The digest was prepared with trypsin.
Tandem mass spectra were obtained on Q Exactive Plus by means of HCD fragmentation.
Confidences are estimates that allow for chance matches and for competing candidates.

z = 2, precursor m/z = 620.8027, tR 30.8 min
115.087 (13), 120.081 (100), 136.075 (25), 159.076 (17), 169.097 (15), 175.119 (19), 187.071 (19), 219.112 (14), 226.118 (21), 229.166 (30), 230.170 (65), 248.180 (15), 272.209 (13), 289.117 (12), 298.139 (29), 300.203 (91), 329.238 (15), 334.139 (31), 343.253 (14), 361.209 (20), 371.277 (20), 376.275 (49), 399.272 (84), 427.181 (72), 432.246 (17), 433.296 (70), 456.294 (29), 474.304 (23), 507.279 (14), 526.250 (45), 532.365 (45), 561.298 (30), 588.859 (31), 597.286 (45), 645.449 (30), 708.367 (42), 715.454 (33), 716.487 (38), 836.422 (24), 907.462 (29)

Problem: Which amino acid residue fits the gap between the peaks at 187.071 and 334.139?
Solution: The difference is 147.068, which corresponds to phenylalanine (F), residue mass 147.068.

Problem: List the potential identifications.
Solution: DAFAQFGEVTR (confidence 0.99)

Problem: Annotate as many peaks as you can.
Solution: 120.081: imm(F), 159.076: a2, 175.119: y1, 187.071: b2, 334.139: b3, 561.298: y5, 708.367: y6, 836.422: y7, 907.462: y8

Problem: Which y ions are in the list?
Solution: y1, y5, y6, y7 and y8.

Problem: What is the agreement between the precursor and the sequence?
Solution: Expected m/z 620.8015; deviation +2.0 ppm.

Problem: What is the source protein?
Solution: RNA-binding protein (DQK91_14255, A0A6P1ZE90), residues 21 to 31.